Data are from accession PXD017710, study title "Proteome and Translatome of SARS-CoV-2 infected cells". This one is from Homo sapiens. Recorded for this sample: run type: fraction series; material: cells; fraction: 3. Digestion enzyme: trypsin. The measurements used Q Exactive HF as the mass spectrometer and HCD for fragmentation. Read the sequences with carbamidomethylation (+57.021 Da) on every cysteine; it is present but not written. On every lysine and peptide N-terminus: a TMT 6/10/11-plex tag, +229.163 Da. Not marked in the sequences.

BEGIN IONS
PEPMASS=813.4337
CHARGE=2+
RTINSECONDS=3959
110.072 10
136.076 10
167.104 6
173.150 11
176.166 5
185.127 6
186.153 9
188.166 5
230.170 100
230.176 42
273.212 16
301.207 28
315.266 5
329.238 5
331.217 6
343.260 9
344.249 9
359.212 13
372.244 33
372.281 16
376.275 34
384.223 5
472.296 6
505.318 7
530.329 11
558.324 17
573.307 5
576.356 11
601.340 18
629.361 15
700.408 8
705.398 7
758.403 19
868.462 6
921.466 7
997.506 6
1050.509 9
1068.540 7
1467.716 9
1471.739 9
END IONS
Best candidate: AAWAEYEAEK - 0.99
Modified residues: only the fixed ones; Theoretical neutral mass: 1624.8503 Da; Error: +1.6 ppm; Intensity explained: 63%; Taxon: Homo sapiens; Neutral mass: 1624.853 Da; Order taken from the database: none
Fragment ions:
* 376.275 = y1+ +K
* 505.318 = y2+ +E
* 576.356 = y3+ +A
* 705.398 = y4+ +E
* 868.462 = y5+ +Y
* 997.506 = y6+ +E
* 1068.540 = y7+ +A
* 301.207 = b1+ +A
* 372.244 = b2+ +A
* 558.324 = b3+ +W
* 629.361 = b4+ +A
* 758.403 = b5+ +E
* 921.466 = b6+ +Y
* 1050.509 = b7+ +E
* 273.212 = a1+
* 344.249 = a2+
* 530.329 = a3+
* 136.076 = immonium Y
* 230.170 = whole tag